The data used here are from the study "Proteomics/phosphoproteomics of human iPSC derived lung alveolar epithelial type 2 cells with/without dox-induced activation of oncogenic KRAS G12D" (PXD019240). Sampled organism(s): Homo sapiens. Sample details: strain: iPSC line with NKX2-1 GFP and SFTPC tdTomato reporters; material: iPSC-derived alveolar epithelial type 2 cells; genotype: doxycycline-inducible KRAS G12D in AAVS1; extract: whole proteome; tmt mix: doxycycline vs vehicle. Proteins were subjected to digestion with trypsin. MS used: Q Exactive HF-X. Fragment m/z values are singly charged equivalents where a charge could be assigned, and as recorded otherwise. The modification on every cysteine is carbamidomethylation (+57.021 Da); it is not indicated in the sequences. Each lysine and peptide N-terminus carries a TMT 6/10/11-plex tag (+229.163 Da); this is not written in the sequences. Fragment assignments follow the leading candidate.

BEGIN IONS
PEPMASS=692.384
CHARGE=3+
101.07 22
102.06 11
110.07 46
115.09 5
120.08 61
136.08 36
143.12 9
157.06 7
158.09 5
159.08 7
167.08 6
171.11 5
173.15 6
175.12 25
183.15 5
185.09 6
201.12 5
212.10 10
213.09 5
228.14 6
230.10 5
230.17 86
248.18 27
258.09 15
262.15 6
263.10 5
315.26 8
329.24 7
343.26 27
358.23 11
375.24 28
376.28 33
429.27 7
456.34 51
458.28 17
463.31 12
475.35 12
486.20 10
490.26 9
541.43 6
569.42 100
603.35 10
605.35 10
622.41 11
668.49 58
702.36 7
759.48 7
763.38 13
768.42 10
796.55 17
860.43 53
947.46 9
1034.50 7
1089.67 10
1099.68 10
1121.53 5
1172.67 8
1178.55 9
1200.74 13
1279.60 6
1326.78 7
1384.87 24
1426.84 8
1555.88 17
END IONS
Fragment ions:
101.07 Imm-Q
158.09 y1-17
159.08 internal TG
167.08 internal SP-18
175.12 y1
185.09 internal SP
201.12 internal LS
228.14 internal VQ
230.10 internal PC-28
230.17 tag ion
258.09 internal PC
262.15 y2
315.26 a1
343.26 b1
375.24 y3
456.34 b2
486.20 internal PCLD
490.26 y4
541.43 a3
569.42 b3
603.35 y5
668.49 b4
763.38 y6
796.55 b5
860.43 y7
947.46 y8
1034.50 y9
1121.53 y10
1178.55 y11
1279.60 y12
Plausible peptides:
* LLLVQTGSSSPCLDLSR, secure
Share of listed intensity explained: 56%
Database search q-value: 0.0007
Taxon: Homo sapiens